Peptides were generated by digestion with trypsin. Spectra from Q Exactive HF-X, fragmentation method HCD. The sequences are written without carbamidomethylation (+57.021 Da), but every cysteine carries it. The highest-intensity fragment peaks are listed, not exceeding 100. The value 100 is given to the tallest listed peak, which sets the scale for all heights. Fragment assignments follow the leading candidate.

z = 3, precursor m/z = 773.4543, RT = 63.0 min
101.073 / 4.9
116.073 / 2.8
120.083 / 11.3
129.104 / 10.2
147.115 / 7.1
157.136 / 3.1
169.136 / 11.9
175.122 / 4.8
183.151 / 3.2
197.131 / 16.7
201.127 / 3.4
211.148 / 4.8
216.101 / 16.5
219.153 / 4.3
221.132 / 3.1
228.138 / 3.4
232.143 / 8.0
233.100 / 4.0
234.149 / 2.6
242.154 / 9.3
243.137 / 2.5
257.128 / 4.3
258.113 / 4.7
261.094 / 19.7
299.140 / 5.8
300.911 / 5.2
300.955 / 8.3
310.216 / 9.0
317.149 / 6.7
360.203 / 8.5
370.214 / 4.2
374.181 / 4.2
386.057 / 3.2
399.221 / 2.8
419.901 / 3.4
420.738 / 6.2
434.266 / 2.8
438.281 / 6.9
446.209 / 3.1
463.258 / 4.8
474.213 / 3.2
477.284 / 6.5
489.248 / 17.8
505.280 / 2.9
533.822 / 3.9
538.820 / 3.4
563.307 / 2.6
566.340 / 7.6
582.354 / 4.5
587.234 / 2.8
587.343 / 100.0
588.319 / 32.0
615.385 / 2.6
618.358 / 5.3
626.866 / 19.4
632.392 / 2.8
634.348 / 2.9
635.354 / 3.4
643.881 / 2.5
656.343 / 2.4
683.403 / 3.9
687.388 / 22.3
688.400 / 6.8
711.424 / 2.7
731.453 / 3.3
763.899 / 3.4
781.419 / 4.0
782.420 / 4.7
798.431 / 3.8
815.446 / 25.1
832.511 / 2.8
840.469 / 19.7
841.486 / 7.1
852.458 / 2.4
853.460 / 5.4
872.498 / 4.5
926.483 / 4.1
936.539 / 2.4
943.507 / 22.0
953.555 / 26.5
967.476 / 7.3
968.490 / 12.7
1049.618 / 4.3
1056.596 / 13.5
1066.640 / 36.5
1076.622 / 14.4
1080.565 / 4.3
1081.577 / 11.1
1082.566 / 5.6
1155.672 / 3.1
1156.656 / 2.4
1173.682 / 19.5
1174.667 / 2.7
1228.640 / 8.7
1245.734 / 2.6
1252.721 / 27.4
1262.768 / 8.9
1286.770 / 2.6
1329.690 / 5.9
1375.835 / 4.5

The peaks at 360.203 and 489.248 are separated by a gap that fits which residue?
The spacing of 129.045 matches glutamate (E), whose residue mass is 129.043.

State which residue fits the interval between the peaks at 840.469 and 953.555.
Subtraction gives 113.086, which matches the residue mass of leucine or isoleucine (L/I) (113.084).

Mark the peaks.
101.073: immonium Q, 175.122: y1+, 232.143: y2+, 310.216: internal-LPV, 360.203: y3+, 370.214: internal-LQQ, 399.221: y7-H2O++, 420.738: b7++, 463.258: y8-H2O++, 477.284: b8++, 489.248: y4+, 533.822: b9++, 566.340: b5-NH3+, 582.354: b10++, 588.319: y5+, 618.358: y11-NH3++, 626.866: y11++, 683.403: y12++, 687.388: y6+, 711.424: b6+, 798.431: y7-NH3+, 815.446: y7+, 840.469: b7+, 926.483: y8-NH3+, 936.539: b8-NH3+, 943.507: y8+, 953.555: b8+, 1049.618: b9-NH3+, 1056.596: y9+, 1066.640: b9+, 1155.672: y10+, 1245.734: b11-NH3+, 1252.721: y11+, 1262.768: b11+, 1375.835: b12+

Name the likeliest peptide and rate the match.
KINNIQEILPVLQQVVEQGR [high]
Probable co-eluting peptide: MELPPFTLIGATTR (2+, m/z 773.93): 261.094: b2+, 374.181: b3+, 505.280: y5+, 731.453: y7+, 1076.622: y10+, 1173.682: y11+, 1286.770: y12+